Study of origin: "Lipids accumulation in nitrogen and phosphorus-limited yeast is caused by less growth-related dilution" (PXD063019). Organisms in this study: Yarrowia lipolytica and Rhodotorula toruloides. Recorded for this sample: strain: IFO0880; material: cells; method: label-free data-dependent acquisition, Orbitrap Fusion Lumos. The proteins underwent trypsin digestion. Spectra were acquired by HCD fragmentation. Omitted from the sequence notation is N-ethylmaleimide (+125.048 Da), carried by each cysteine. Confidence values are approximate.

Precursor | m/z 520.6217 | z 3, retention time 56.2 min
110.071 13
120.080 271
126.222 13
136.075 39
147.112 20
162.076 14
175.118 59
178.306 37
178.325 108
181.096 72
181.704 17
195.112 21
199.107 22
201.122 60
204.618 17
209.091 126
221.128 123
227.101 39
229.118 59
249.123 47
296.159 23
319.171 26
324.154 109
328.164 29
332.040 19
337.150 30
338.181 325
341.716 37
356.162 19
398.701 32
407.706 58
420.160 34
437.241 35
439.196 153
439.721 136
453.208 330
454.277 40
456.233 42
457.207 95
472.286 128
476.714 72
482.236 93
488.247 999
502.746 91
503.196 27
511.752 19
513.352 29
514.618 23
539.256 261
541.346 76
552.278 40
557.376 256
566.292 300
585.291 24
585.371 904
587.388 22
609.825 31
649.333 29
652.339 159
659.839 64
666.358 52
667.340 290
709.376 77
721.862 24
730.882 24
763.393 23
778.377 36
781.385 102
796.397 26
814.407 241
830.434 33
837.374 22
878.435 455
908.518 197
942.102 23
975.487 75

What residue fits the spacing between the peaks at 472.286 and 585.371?
The residue matching the gap of 113.085 is leucine or isoleucine (L/I), residue mass 113.084.

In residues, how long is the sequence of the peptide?
Residue count: 14.

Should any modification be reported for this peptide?
No modification to report.

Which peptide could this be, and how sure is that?
RTLTIPPELGYGSR [secure, 99%]

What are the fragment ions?
488.247 → y9 2+
585.371 → b5
878.435 → y8
539.256 → y5
557.376 → a5
908.518 → b8
652.339 → y6
439.721 → y8 2+
472.286 → b4
209.091 → int(PE-H2O)
324.154 → int(PPE)
781.385 → y7
482.236 → y4
975.487 → y9
175.118 → y1
454.277 → b4-H2O
136.075 → imm(Y)
227.101 → int(PE)
341.716 → b6 2+
437.241 → int(IPPE)
319.171 → y3
514.618 → precursor-H2O 3+
199.107 → int(PE-CO)
195.112 → int(PP)

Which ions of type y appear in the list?
y1, y3, y4, y5, y6, y7, y8 and y9.

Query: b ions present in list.
b4, b5, b6 and b8.